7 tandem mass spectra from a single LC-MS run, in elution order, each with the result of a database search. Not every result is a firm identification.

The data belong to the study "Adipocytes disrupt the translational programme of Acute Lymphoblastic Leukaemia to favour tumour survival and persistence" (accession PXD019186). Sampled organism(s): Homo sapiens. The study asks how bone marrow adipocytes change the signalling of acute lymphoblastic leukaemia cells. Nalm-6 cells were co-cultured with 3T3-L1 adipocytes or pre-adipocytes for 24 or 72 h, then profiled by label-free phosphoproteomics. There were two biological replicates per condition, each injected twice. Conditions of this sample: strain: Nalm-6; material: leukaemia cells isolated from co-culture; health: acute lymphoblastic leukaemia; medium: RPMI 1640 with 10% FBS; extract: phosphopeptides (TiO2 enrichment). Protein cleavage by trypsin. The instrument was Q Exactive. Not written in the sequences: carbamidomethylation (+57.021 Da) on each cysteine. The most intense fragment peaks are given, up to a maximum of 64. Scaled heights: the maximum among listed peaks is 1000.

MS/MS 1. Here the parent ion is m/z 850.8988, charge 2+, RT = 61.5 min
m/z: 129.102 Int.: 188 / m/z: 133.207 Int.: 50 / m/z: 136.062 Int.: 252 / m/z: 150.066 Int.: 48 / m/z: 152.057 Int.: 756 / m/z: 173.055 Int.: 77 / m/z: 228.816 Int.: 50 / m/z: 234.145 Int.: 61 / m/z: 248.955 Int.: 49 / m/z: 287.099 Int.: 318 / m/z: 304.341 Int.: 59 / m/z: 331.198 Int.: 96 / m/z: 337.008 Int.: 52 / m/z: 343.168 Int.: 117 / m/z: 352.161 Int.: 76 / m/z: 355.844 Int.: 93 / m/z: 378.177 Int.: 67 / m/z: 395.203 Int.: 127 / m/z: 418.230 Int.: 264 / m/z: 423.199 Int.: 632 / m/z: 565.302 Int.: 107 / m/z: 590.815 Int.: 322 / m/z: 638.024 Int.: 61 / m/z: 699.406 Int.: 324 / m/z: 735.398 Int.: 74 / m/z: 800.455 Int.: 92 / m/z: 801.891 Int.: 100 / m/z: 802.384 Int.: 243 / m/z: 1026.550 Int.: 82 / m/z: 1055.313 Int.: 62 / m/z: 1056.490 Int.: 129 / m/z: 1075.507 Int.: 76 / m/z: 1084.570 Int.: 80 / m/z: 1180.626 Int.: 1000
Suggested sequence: AGGS[+79.9663]PAPGPETPAISPSK - probable
Theoretical neutral mass: 1699.7818 Da
Fragment annotation:
m/z: 129.102 Int.: 188 y1-18 / m/z: 133.207 Int.: 50 unassigned / m/z: 136.062 Int.: 252 unassigned / m/z: 150.066 Int.: 48 unassigned / m/z: 152.057 Int.: 756 unassigned / m/z: 173.055 Int.: 77 unassigned / m/z: 228.816 Int.: 50 unassigned / m/z: 234.145 Int.: 61 y2 / m/z: 248.955 Int.: 49 unassigned / m/z: 287.099 Int.: 318 unassigned / m/z: 304.341 Int.: 59 unassigned / m/z: 331.198 Int.: 96 y3 / m/z: 337.008 Int.: 52 unassigned / m/z: 343.168 Int.: 117 unassigned / m/z: 352.161 Int.: 76 b5-98 / m/z: 355.844 Int.: 93 unassigned / m/z: 378.177 Int.: 67 unassigned / m/z: 395.203 Int.: 127 unassigned / m/z: 418.230 Int.: 264 y4 / m/z: 423.199 Int.: 632 b6-98 / m/z: 565.302 Int.: 107 unassigned / m/z: 590.815 Int.: 322 y12^2 / m/z: 638.024 Int.: 61 unassigned / m/z: 699.406 Int.: 324 y7 / m/z: 735.398 Int.: 74 unassigned / m/z: 800.455 Int.: 92 y8 / m/z: 801.891 Int.: 100 unassigned / m/z: 802.384 Int.: 243 unassigned / m/z: 1026.550 Int.: 82 y10 / m/z: 1055.313 Int.: 62 unassigned / m/z: 1056.490 Int.: 129 unassigned / m/z: 1075.507 Int.: 76 unassigned / m/z: 1084.570 Int.: 80 unassigned / m/z: 1180.626 Int.: 1000 y12

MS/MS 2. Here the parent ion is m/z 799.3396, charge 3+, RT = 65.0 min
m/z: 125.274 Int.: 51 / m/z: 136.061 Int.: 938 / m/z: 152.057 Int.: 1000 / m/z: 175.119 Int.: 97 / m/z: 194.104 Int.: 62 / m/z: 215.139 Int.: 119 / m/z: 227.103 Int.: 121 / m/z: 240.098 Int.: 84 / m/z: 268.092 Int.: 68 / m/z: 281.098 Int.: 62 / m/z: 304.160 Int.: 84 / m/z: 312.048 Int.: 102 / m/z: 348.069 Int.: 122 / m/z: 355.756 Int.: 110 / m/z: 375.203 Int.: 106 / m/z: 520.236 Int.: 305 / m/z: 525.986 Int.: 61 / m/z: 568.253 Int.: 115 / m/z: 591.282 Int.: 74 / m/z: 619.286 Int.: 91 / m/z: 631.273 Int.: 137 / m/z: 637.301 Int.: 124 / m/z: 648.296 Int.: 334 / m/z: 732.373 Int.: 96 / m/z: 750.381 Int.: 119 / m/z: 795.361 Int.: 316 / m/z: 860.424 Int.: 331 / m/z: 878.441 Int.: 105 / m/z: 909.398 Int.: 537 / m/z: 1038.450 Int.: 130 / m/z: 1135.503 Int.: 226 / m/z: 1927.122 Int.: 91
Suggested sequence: ELEQHIQTS[+79.9663]DPENFQSEER - likely; else ELEQHIQT[+79.9663]SDPENFQSEER - unlikely
These differ only in where the modification sits.
Fragment annotation under the best match:
m/z: 125.274 Int.: 51 unassigned / m/z: 136.061 Int.: 938 unassigned / m/z: 152.057 Int.: 1000 unassigned / m/z: 175.119 Int.: 97 y1 / m/z: 194.104 Int.: 62 unassigned / m/z: 215.139 Int.: 119 a2 / m/z: 227.103 Int.: 121 PE internal / m/z: 240.098 Int.: 84 unassigned / m/z: 268.092 Int.: 68 unassigned / m/z: 281.098 Int.: 62 unassigned / m/z: 304.160 Int.: 84 y2 / m/z: 312.048 Int.: 102 unassigned / m/z: 348.069 Int.: 122 unassigned / m/z: 355.756 Int.: 110 unassigned / m/z: 375.203 Int.: 106 unassigned / m/z: 520.236 Int.: 305 y4 / m/z: 525.986 Int.: 61 unassigned / m/z: 568.253 Int.: 115 y9^2 / m/z: 591.282 Int.: 74 unassigned / m/z: 619.286 Int.: 91 b5-18 / m/z: 631.273 Int.: 137 y5-17 / m/z: 637.301 Int.: 124 b5 / m/z: 648.296 Int.: 334 y5 / m/z: 732.373 Int.: 96 b6-18 / m/z: 750.381 Int.: 119 b6 / m/z: 795.361 Int.: 316 y6 / m/z: 860.424 Int.: 331 b7-18 / m/z: 878.441 Int.: 105 b7 / m/z: 909.398 Int.: 537 y7 / m/z: 1038.450 Int.: 130 y8 / m/z: 1135.503 Int.: 226 y9 / m/z: 1927.122 Int.: 91 unassigned

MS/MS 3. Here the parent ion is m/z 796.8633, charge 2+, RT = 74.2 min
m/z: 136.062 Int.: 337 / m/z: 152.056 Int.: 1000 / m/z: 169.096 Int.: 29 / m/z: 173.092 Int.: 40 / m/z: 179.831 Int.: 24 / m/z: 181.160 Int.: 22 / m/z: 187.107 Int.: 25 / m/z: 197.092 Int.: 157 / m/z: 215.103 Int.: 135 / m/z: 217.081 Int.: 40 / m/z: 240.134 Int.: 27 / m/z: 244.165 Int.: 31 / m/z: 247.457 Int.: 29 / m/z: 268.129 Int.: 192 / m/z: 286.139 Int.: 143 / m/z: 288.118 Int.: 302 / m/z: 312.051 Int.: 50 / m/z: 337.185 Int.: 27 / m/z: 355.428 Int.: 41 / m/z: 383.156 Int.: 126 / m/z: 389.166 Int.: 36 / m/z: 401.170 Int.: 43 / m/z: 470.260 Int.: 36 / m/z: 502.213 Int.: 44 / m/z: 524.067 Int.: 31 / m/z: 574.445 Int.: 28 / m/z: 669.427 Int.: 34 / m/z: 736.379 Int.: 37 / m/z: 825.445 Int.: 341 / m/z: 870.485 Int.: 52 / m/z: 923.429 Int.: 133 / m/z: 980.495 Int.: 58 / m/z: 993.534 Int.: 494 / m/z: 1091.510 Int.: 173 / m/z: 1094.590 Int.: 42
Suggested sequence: [+42.0106]-ATADTPAPASSGLS[+79.9663]PK - likely; else [+42.0106]-ATADTPAPASS[+79.9663]GLSPK - unlikely; else [+42.0106]-ATADTPAPAS[+79.9663]SGLSPK - unlikely
These differ only in where the modification sits.
Fragment annotation under the best match:
m/z: 136.062 Int.: 337 unassigned / m/z: 152.056 Int.: 1000 unassigned / m/z: 169.096 Int.: 29 PA internal / m/z: 173.092 Int.: 40 TA internal / m/z: 179.831 Int.: 24 unassigned / m/z: 181.160 Int.: 22 unassigned / m/z: 187.107 Int.: 25 a2 / m/z: 197.092 Int.: 157 b2-18 / m/z: 215.103 Int.: 135 b2 / m/z: 217.081 Int.: 40 DT internal / m/z: 240.134 Int.: 27 APA internal / m/z: 244.165 Int.: 31 y2 / m/z: 247.457 Int.: 29 unassigned / m/z: 268.129 Int.: 192 b3-18 / m/z: 286.139 Int.: 143 b3 / m/z: 288.118 Int.: 302 TAD internal / m/z: 312.051 Int.: 50 unassigned / m/z: 337.185 Int.: 27 PAPA internal / m/z: 355.428 Int.: 41 unassigned / m/z: 383.156 Int.: 126 b4-18 / m/z: 389.166 Int.: 36 TADT internal / m/z: 401.170 Int.: 43 b4 / m/z: 470.260 Int.: 36 unassigned / m/z: 502.213 Int.: 44 b5 / m/z: 524.067 Int.: 31 unassigned / m/z: 574.445 Int.: 28 unassigned / m/z: 669.427 Int.: 34 unassigned / m/z: 736.379 Int.: 37 unassigned / m/z: 825.445 Int.: 341 y9-98 / m/z: 870.485 Int.: 52 unassigned / m/z: 923.429 Int.: 133 y9 / m/z: 980.495 Int.: 58 unassigned / m/z: 993.534 Int.: 494 y11-98 / m/z: 1091.510 Int.: 173 y11 / m/z: 1094.590 Int.: 42 y12-98

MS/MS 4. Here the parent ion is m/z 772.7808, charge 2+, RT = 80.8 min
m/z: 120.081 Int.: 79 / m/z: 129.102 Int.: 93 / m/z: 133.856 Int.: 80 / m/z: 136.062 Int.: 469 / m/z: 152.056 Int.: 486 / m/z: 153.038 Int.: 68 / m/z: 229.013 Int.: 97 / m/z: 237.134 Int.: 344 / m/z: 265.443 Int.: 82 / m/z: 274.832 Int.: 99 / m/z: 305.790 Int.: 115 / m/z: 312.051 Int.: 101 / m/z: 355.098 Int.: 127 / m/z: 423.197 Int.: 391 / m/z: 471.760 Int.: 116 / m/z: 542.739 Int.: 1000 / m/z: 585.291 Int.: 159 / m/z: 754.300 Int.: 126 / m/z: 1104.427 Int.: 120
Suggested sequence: VHGEPTS[+79.9663]DLS[+79.9663]DID - unlikely; else VHGEPT[+79.9663]SDLS[+79.9663]DID - unlikely; else VHGEPT[+79.9663]S[+79.9663]DLSDID - unlikely
These differ only in where the modification sits.
Fragment annotation under the best match:
m/z: 120.081 Int.: 79 unassigned / m/z: 129.102 Int.: 93 unassigned / m/z: 133.856 Int.: 80 unassigned / m/z: 136.062 Int.: 469 unassigned / m/z: 152.056 Int.: 486 unassigned / m/z: 153.038 Int.: 68 unassigned / m/z: 229.013 Int.: 97 unassigned / m/z: 237.134 Int.: 344 b2 / m/z: 265.443 Int.: 82 unassigned / m/z: 274.832 Int.: 99 unassigned / m/z: 305.790 Int.: 115 unassigned / m/z: 312.051 Int.: 101 unassigned / m/z: 355.098 Int.: 127 unassigned / m/z: 423.197 Int.: 391 b4 / m/z: 471.760 Int.: 116 unassigned / m/z: 542.739 Int.: 1000 unassigned / m/z: 585.291 Int.: 159 unassigned / m/z: 754.300 Int.: 126 unassigned / m/z: 1104.427 Int.: 120 unassigned

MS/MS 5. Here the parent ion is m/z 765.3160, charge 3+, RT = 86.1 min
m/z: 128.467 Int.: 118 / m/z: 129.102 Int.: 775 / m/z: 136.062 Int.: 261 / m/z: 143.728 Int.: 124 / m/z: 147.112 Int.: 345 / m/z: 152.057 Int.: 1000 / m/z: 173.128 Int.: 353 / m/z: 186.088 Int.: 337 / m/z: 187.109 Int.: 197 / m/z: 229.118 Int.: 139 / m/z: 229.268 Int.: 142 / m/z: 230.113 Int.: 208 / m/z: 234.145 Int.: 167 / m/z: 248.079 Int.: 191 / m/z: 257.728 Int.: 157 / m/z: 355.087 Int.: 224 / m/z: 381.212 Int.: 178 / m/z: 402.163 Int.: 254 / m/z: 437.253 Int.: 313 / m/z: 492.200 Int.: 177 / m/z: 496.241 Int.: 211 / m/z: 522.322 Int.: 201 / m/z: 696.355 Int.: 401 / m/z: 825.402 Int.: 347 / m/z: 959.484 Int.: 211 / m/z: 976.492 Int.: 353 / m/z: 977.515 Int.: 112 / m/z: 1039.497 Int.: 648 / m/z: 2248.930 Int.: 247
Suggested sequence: GQESSS[+79.9663]DQEQVDVESIDFSK - possible; else GQESS[+79.9663]SDQEQVDVESIDFSK - unlikely; else GQES[+79.9663]SSDQEQVDVESIDFSK - unlikely
These differ only in where the modification sits.
Fragment annotation under the best match:
m/z: 128.467 Int.: 118 unassigned / m/z: 129.102 Int.: 775 y1-18 / m/z: 136.062 Int.: 261 unassigned / m/z: 143.728 Int.: 124 unassigned / m/z: 147.112 Int.: 345 y1 / m/z: 152.057 Int.: 1000 unassigned / m/z: 173.128 Int.: 353 unassigned / m/z: 186.088 Int.: 337 b2 / m/z: 187.109 Int.: 197 unassigned / m/z: 229.118 Int.: 139 unassigned / m/z: 229.268 Int.: 142 unassigned / m/z: 230.113 Int.: 208 unassigned / m/z: 234.145 Int.: 167 y2 / m/z: 248.079 Int.: 191 unassigned / m/z: 257.728 Int.: 157 unassigned / m/z: 355.087 Int.: 224 unassigned / m/z: 381.212 Int.: 178 y3 / m/z: 402.163 Int.: 254 b4 / m/z: 437.253 Int.: 313 unassigned / m/z: 492.200 Int.: 177 unassigned / m/z: 496.241 Int.: 211 y4 / m/z: 522.322 Int.: 201 unassigned / m/z: 696.355 Int.: 401 y6 / m/z: 825.402 Int.: 347 y7 / m/z: 959.484 Int.: 211 unassigned / m/z: 976.492 Int.: 353 unassigned / m/z: 977.515 Int.: 112 unassigned / m/z: 1039.497 Int.: 648 y9 / m/z: 2248.930 Int.: 247 unassigned

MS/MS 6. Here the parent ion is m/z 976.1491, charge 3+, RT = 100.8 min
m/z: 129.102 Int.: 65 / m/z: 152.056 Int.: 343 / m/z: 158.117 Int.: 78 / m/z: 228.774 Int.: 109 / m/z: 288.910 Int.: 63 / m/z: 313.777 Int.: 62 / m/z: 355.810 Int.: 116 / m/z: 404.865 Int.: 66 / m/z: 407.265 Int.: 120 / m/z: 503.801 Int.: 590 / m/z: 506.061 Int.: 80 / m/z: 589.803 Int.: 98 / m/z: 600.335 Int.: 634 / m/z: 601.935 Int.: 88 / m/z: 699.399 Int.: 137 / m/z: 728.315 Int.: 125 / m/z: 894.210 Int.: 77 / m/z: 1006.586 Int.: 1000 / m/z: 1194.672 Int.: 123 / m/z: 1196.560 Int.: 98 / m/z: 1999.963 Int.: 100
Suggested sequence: SPEEPSTPGTVVSS[+79.9663]PSISTPPIVPDIQK - unlikely; else SPEEPSTPGTVVSSPS[+79.9663]ISTPPIVPDIQK - unlikely; else SPEEPSTPGTVVS[+79.9663]SPSISTPPIVPDIQK - unlikely
These differ only in where the modification sits.
Fragment annotation under the best match:
m/z: 129.102 Int.: 65 y1-18 / m/z: 152.056 Int.: 343 unassigned / m/z: 158.117 Int.: 78 unassigned / m/z: 228.774 Int.: 109 unassigned / m/z: 288.910 Int.: 63 unassigned / m/z: 313.777 Int.: 62 unassigned / m/z: 355.810 Int.: 116 unassigned / m/z: 404.865 Int.: 66 unassigned / m/z: 407.265 Int.: 120 PPIV internal / m/z: 503.801 Int.: 590 y9^2 / m/z: 506.061 Int.: 80 unassigned / m/z: 589.803 Int.: 98 unassigned / m/z: 600.335 Int.: 634 y5 / m/z: 601.935 Int.: 88 unassigned / m/z: 699.399 Int.: 137 y6 / m/z: 728.315 Int.: 125 b7 / m/z: 894.210 Int.: 77 unassigned / m/z: 1006.586 Int.: 1000 y9 / m/z: 1194.672 Int.: 123 y11 / m/z: 1196.560 Int.: 98 unassigned / m/z: 1999.963 Int.: 100 unassigned

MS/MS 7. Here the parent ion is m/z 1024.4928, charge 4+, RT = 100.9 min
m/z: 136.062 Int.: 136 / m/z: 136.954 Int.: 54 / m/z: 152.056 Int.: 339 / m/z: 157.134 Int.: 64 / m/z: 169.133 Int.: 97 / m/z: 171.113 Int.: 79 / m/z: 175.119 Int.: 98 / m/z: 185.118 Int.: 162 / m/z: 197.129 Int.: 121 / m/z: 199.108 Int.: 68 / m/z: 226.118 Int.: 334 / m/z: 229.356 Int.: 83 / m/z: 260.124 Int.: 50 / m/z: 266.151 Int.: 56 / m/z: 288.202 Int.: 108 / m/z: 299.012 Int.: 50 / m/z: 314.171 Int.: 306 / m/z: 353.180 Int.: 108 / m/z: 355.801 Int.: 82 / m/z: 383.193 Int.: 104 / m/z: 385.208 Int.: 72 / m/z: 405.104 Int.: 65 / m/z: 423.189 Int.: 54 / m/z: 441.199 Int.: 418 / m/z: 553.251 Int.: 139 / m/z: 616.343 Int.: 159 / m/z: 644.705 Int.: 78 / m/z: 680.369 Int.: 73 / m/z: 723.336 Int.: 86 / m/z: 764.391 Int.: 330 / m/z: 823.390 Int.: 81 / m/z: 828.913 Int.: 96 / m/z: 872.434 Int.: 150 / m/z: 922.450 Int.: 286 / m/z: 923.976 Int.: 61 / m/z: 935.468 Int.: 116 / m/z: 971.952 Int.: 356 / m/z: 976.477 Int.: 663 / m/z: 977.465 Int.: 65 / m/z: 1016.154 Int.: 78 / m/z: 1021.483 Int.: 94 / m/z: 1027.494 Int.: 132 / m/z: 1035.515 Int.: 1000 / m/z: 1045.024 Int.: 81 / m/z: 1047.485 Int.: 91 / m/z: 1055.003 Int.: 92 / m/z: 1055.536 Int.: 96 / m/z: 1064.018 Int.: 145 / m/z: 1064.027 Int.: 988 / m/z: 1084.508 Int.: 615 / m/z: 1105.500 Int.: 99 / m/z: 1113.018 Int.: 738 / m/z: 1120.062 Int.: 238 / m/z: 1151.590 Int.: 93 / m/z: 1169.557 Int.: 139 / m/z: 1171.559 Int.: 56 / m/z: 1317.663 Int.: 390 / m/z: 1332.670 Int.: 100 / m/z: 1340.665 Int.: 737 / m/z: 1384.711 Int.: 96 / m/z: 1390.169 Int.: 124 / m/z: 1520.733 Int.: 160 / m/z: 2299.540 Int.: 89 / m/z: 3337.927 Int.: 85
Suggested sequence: LAEAPSPAPTPSPTPVEDLGPQTSTS[+79.9663]PGRLSPDFAEELR - possible; else LAEAPSPAPTPSPTPVEDLGPQTSTSPGRLS[+79.9663]PDFAEELR - unlikely; else LAEAPSPAPTPSPTPVEDLGPQTST[+79.9663]SPGRLSPDFAEELR - unlikely
These differ only in where the modification sits.
Fragment annotation under the best match:
m/z: 136.062 Int.: 136 unassigned / m/z: 136.954 Int.: 54 unassigned / m/z: 152.056 Int.: 339 unassigned / m/z: 157.134 Int.: 64 a2 / m/z: 169.133 Int.: 97 PV-28 internal / m/z: 171.113 Int.: 79 LG internal / m/z: 175.119 Int.: 98 y1 / m/z: 185.118 Int.: 162 unassigned / m/z: 197.129 Int.: 121 PV internal / m/z: 199.108 Int.: 68 PT internal / m/z: 226.118 Int.: 334 PQ internal / m/z: 229.356 Int.: 83 unassigned / m/z: 260.124 Int.: 50 unassigned / m/z: 266.151 Int.: 56 PAP internal / m/z: 288.202 Int.: 108 y2 / m/z: 299.012 Int.: 50 unassigned / m/z: 314.171 Int.: 306 b3 / m/z: 353.180 Int.: 108 APSP internal / m/z: 355.801 Int.: 82 unassigned / m/z: 383.193 Int.: 104 PTPS internal / m/z: 385.208 Int.: 72 b4 / m/z: 405.104 Int.: 65 unassigned / m/z: 423.189 Int.: 54 unassigned / m/z: 441.199 Int.: 418 PVED internal / m/z: 553.251 Int.: 139 unassigned / m/z: 616.343 Int.: 159 unassigned / m/z: 644.705 Int.: 78 unassigned / m/z: 680.369 Int.: 73 unassigned / m/z: 723.336 Int.: 86 y19^3 / m/z: 764.391 Int.: 330 y6 / m/z: 823.390 Int.: 81 unassigned / m/z: 828.913 Int.: 96 y15-98^2 / m/z: 872.434 Int.: 150 y16-98^2 / m/z: 922.450 Int.: 286 unassigned / m/z: 923.976 Int.: 61 unassigned / m/z: 935.468 Int.: 116 b10 / m/z: 971.952 Int.: 356 y17^2 / m/z: 976.477 Int.: 663 y8 / m/z: 977.465 Int.: 65 unassigned / m/z: 1016.154 Int.: 78 unassigned / m/z: 1021.483 Int.: 94 unassigned / m/z: 1027.494 Int.: 132 unassigned / m/z: 1035.515 Int.: 1000 y19-98^2 / m/z: 1045.024 Int.: 81 unassigned / m/z: 1047.485 Int.: 91 unassigned / m/z: 1055.003 Int.: 92 unassigned / m/z: 1055.536 Int.: 96 unassigned / m/z: 1064.018 Int.: 145 unassigned / m/z: 1064.027 Int.: 988 y20-98^2 / m/z: 1084.508 Int.: 615 y19^2 / m/z: 1105.500 Int.: 99 unassigned / m/z: 1113.018 Int.: 738 y20^2 / m/z: 1120.062 Int.: 238 unassigned / m/z: 1151.590 Int.: 93 unassigned / m/z: 1169.557 Int.: 139 y21^2 / m/z: 1171.559 Int.: 56 unassigned / m/z: 1317.663 Int.: 390 b14 / m/z: 1332.670 Int.: 100 y11 / m/z: 1340.665 Int.: 737 y25-98^2 / m/z: 1384.711 Int.: 96 unassigned / m/z: 1390.169 Int.: 124 unassigned / m/z: 1520.733 Int.: 160 unassigned / m/z: 2299.540 Int.: 89 unassigned / m/z: 3337.927 Int.: 85 unassigned